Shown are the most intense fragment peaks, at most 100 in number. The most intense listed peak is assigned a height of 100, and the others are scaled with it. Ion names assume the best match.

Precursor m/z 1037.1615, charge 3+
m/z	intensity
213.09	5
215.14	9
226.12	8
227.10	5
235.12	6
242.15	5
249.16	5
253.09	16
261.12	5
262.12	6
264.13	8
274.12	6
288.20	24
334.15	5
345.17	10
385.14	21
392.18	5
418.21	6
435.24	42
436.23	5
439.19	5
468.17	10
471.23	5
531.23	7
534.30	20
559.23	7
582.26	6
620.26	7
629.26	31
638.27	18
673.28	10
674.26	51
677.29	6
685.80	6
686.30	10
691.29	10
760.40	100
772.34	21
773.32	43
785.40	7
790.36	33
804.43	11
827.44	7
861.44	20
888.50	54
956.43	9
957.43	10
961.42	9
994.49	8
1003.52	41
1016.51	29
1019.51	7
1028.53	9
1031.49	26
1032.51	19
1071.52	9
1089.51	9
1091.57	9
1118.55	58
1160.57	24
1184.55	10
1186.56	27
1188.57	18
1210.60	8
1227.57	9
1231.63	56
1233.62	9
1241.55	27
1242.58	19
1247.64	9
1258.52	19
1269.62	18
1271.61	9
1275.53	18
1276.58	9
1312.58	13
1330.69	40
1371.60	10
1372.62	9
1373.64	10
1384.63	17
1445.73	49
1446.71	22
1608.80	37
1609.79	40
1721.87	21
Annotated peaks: 435.24 (y3); 534.30 (y4); 760.40 (y6); 888.50 (y7); 1003.52 (y8); 1118.55 (y9); 1231.63 (y10); 1330.69 (y11); 1445.73 (y12); 1608.80 (y13); 1721.87 (y14); 861.44 (y14²⁺); 1160.57 (y20²⁺); 439.19 (b3); 691.29 (b5); 790.36 (b6); 1275.53 (b11); 638.27 (b11²⁺); 418.21 (y3-NH3); 436.23 (y7-NH3²⁺); 274.12 (b2-H2O); 559.23 (b4-NH3); 673.28 (b5-H2O); 674.26 (b5-NH3); 772.34 (b6-H2O); 773.32 (b6-NH3); 1258.52 (b11-NH3); 629.26 (b11-H2O²⁺); 1371.60 (b12-NH3); 685.80 (b12-H2O²⁺); 686.30 (b12-NH3²⁺); 264.13 (a2); 1031.49 (prec-NH3³⁺); 213.09 (internal PD); 215.14 (internal TI); 227.10 (internal PE); 253.09 (internal HD); 261.12 (internal PY); 385.14 (internal PDGD); 392.18 (internal LYD)
Candidates, best first: {"QYFHDVPDGDTILYDVIDDKPEVPYR": "99%"}
Molecular formula: C142H205N33O46 | Matched intensity: 64% | Backbone bonds with an ion: 15 of 25 | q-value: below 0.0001 | Protein: Sulfotransferase domain-containing protein (DPMN_031706, A0A9D4M3L8) | Position in protein: 4-29 | Observed mass: 3108.463 Da | Order not fixed by the main ion series: Q1-F3, H4-D5, P7-T11, P21-E22, P24-R26

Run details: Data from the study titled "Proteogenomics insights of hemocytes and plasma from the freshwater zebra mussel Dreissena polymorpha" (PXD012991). Organism(s): Dreissena polymorpha. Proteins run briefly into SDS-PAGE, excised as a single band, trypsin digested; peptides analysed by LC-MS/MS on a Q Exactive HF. Proteins were subjected to digestion with trypsin.